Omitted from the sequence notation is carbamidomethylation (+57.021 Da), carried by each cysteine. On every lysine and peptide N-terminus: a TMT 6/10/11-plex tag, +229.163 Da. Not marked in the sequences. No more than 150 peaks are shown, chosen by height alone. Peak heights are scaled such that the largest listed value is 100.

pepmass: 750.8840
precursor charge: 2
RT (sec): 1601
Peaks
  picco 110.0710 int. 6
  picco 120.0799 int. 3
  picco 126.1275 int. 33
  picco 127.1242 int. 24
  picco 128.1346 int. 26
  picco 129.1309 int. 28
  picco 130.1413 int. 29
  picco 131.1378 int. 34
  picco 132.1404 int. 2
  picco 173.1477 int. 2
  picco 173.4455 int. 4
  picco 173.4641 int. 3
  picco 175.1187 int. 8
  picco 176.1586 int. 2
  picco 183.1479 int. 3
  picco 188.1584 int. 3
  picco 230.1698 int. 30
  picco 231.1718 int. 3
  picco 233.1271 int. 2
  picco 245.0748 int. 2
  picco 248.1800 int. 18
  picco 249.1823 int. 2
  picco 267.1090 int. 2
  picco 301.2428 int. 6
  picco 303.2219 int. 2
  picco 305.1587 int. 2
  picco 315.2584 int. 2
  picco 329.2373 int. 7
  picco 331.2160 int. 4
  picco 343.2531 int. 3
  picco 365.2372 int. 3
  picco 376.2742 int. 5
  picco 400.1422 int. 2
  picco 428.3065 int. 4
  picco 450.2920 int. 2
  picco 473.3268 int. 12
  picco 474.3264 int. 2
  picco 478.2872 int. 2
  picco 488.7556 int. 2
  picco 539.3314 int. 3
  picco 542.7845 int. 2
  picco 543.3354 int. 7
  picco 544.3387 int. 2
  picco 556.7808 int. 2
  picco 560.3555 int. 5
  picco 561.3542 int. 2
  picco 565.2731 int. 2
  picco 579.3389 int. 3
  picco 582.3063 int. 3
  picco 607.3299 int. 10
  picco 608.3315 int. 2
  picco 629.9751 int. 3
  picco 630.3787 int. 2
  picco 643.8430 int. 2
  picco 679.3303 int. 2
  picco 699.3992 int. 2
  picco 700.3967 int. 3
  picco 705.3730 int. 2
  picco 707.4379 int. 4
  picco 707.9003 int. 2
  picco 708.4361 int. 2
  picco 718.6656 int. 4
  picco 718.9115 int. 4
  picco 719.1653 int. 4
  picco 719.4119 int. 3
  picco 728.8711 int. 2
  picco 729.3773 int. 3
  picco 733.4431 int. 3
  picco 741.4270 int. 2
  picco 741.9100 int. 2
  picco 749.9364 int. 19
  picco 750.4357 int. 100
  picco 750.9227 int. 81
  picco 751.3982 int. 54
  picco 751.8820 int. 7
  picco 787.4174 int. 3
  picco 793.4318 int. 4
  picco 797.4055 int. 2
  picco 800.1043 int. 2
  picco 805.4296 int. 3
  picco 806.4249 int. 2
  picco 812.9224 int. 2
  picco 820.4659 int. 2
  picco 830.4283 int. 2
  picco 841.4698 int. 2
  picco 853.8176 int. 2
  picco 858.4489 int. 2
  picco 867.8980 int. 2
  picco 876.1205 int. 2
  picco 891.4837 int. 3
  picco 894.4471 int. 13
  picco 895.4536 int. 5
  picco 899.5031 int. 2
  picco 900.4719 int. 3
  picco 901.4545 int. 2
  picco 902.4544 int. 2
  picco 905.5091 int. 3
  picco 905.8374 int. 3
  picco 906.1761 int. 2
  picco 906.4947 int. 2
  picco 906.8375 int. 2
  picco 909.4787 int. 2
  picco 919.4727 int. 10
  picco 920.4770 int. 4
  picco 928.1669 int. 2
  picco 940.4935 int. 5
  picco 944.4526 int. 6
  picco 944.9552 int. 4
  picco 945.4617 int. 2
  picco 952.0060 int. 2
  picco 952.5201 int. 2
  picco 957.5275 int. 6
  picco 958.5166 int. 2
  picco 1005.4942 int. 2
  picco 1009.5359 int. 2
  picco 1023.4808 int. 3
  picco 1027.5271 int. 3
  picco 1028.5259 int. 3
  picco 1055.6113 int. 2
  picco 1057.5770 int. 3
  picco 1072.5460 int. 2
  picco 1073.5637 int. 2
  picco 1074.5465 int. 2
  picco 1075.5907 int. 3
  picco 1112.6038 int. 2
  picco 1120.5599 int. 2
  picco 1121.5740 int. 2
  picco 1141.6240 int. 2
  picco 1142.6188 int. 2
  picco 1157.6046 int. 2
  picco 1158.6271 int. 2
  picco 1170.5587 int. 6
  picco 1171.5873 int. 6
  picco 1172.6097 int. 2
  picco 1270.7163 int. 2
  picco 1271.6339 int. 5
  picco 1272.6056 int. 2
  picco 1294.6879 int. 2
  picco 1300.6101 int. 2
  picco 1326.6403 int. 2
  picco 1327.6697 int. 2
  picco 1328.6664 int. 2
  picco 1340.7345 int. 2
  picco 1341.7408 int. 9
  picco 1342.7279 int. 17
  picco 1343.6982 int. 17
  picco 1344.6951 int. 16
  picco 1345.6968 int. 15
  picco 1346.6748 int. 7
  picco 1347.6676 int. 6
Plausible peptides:
1) TFEPTNPYFR | very strong, 99%
Modified residues: only the fixed ones | Chemical formula: C68[13C]4H102N15[15N]O19 | Calculated monoisotopic mass: 1499.7612 Da | Precursor error: -5.1 ppm | Matched intensity: 32% | Backbone bonds with an ion: 6 of 9 | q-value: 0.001
Ions assigned: 131.1378 reporter | 126.1275 reporter | 230.1698 intact tag | 130.1413 reporter | 129.1309 reporter | 128.1346 reporter | 127.1242 reporter | 894.4471 y7+ | 919.4727 b6+ | 607.3299 b3+ | 175.1187 y1+ | 1170.5587 y9+ | 895.4536 y7+ M+1 | 331.2160 b1+ | 920.4770 b6+ M+1 | 231.1718 intact tag M+1 | 805.4296 b5+ | 120.0799 immonium F | 582.3063 y4+ | 579.3389 a3+ | 1023.4808 y8+ | 891.4837 a6+ | 787.4174 b5-H2O+ | 478.2872 b2+ | 608.3315 b3+ M+1 | 305.1587 y2-NH3+ | 303.2219 a1+ | 565.2731 y4-NH3+ | 450.2920 a2+ | 132.1404 reporter M+1 | 901.4545 b6-H2O+ | 902.4544 b6-H2O+ M+1

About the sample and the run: Species: Arabidopsis thaliana. Conditions of this sample: material: seedling. Protease: trypsin. These are HCD spectra acquired on Q Exactive.